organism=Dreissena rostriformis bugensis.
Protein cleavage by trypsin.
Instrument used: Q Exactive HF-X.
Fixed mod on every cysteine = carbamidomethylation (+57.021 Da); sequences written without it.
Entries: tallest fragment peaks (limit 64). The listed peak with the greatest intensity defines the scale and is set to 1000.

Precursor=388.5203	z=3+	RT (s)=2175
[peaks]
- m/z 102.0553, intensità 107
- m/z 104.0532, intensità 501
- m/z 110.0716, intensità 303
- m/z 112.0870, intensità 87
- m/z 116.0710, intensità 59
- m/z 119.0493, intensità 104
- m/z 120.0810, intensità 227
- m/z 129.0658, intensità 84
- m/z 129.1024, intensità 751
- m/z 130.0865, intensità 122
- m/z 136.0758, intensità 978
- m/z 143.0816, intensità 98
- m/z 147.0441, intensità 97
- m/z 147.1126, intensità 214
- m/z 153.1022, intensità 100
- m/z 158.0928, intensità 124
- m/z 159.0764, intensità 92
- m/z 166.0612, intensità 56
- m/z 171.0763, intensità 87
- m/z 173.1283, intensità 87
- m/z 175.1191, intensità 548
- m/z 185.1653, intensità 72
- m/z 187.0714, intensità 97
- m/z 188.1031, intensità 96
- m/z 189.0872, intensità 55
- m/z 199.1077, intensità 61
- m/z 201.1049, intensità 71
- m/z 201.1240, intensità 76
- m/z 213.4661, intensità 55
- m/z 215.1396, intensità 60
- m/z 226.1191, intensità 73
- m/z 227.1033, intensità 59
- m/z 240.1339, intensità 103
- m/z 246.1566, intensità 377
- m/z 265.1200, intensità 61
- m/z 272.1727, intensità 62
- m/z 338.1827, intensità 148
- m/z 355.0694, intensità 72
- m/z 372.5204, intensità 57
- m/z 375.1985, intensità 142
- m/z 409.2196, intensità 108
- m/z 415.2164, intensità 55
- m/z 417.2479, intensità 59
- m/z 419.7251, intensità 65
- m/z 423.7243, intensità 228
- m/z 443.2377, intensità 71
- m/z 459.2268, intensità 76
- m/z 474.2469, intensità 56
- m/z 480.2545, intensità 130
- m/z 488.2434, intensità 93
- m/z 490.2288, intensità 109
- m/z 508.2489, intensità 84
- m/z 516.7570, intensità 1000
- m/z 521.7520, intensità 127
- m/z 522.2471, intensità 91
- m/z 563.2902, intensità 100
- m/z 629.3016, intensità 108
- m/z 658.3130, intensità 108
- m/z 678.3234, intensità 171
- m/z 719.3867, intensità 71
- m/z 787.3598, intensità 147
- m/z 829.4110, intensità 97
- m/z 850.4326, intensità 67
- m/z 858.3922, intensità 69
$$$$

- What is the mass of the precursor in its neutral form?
  1162.539 Da [(m/z − 1.00728) × 3].

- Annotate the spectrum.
  175.1191 y1 +R
246.1566 y2 +A
375.1985 y3 +E
188.1031 y3²⁺
490.2288 y4 +D
423.7243 y7²⁺ +SLR
488.2434 y8²⁺ +E
516.7570 y9²⁺ +G
158.0928 y1-NH3
629.3016 y5-NH3
829.4110 y7-NH3
415.2164 y7-NH3²⁺
508.2489 y9-NH3²⁺
102.0553 imm E
104.0532 imm M
112.0870 imm R-NH3

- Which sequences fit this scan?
  * MGESLRDEAR - 0.99

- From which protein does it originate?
  SHSP domain-containing protein (DPMN_001576, A0A9D4MI12, Dreissena polymorpha), residues 67 to 76.